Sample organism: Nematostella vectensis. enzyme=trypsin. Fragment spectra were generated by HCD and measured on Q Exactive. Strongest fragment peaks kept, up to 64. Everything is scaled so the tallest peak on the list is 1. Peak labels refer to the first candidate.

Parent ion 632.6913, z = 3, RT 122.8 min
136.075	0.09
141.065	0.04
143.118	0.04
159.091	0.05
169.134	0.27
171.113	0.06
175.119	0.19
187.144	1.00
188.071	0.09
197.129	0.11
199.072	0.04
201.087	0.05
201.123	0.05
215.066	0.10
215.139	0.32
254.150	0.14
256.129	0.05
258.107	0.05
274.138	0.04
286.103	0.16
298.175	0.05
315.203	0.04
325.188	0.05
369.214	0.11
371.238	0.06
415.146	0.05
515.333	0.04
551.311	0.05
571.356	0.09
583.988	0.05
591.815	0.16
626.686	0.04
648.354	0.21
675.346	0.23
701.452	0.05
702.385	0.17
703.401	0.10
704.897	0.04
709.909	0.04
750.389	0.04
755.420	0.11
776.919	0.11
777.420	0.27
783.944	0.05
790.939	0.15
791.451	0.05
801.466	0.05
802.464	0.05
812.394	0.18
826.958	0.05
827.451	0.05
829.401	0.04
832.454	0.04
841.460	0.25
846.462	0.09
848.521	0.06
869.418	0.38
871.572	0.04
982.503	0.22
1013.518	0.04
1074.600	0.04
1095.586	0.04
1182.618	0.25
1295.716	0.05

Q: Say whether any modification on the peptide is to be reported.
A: No modifications to list.

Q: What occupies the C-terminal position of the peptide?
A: R, that is, arginine.

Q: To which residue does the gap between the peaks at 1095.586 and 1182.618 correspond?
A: That is a gap of 87.032, so it matches serine (S) (residue mass 87.032).

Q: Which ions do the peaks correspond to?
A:
ion	m/z
y1	175.119
y6	675.346
y7	812.394
y8	869.418
y9	982.503
y10	1095.586
y11	1182.618
y11^2	591.815
y12	1295.716
y12^2	648.354
y13^2	704.897
y14^2	755.420
y15^2	790.939
y16^2	841.460
b2	215.139
b8	801.466
y16-H2O^2	832.454
b2-H2O	197.129
b3-H2O	298.175
b4-H2O	369.214
a2	187.144
precursor-H2O^3	626.686
internal LG-CO	143.118
internal LG	171.113
internal LS	201.123
internal TAT-H2O	256.129
internal TAT	274.138

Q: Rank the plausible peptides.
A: TLTATLLSLLGHGENSIR 0.99

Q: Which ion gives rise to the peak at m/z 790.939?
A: m/z 790.939, ion y15^2, the last 15 residues (ATLLSLLGHGENSIR), charge 2+.

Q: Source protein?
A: TOG domain-containing protein (NEMVEDRAFT_v1g168356, A7SAH1), residues 1082 to 1099.

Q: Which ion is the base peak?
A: m/z 187.144 is a2: the first 2 residues (TL), charge 1+, minus CO.

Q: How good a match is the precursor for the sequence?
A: Calc. m/z 632.6898, error +2.3 ppm.